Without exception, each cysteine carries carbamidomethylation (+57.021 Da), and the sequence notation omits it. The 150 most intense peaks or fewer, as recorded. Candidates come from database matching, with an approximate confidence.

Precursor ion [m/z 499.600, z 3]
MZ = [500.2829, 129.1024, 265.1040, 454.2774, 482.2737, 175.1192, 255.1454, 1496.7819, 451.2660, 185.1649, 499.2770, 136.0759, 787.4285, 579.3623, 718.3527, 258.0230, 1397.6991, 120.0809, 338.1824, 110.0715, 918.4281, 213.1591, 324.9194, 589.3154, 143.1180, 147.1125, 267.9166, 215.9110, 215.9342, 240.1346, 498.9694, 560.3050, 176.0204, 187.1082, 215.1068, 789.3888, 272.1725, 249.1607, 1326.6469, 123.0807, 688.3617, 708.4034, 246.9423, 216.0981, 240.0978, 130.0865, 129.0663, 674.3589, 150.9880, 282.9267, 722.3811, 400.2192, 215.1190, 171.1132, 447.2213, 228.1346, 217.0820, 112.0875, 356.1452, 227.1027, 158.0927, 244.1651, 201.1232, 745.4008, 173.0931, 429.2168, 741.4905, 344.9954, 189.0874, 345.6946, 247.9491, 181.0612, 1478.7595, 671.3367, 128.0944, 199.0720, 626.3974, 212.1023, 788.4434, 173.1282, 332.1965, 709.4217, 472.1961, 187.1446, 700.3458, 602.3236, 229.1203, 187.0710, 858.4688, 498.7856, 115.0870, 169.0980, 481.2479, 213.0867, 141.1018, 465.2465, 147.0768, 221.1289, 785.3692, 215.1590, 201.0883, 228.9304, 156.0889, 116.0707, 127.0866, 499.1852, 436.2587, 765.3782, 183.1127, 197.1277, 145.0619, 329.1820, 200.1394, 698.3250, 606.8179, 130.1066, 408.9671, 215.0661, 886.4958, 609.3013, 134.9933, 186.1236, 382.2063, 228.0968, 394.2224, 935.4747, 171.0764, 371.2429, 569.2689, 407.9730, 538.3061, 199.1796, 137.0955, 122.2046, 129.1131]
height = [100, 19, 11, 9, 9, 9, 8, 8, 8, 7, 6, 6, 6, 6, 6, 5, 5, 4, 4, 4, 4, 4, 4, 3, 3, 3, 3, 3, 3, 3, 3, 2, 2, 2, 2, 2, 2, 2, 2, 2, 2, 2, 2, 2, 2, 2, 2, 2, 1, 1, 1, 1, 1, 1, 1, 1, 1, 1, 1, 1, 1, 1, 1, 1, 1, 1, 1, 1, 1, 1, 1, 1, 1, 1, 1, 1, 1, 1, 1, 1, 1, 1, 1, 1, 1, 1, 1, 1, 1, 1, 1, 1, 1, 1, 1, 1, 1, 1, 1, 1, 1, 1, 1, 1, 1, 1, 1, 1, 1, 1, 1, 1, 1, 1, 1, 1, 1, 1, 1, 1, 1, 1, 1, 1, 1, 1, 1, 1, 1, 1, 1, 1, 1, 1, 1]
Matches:
1. LGRFDEAEKIYR (99%)
Chemical formula: C67H105N19O20
Calculated mass: 1495.7783 Da
Taxon: Brachypodium distachyon
Observed mass: 1495.778 Da
Fragment assignments:
* 175.1192 = y1
* 338.1824 = y2
* 451.2660 = y3
* 579.3623 = y4
* 708.4034 = y5
* 171.1132 = b2
* 589.3154 = b5
* 718.3527 = b6
* 789.3888 = b7
* 918.4281 = b8
* 158.0927 = y1-NH3
* 700.3458 = b6-H2O
* 143.1180 = a2
* 1496.7819 = prec
* 329.1820 = internal-AEK
* 112.0875 = Imm-R-NH3
* 120.0809 = Imm-F
* 129.1131 = Imm-R
* 136.0759 = Imm-Y

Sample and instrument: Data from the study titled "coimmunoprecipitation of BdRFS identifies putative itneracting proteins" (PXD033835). Taxonomy: Brachypodium distachyon. The sample: material: leaf; health: healthy; extract: co-immunoprecipitation eluate, in-gel trypsin digest. The proteins had been digested by trypsin. Measured on Q Exactive HF. Multiply charged fragments may be listed at their singly charged m/z, since the data were charge-deconvoluted.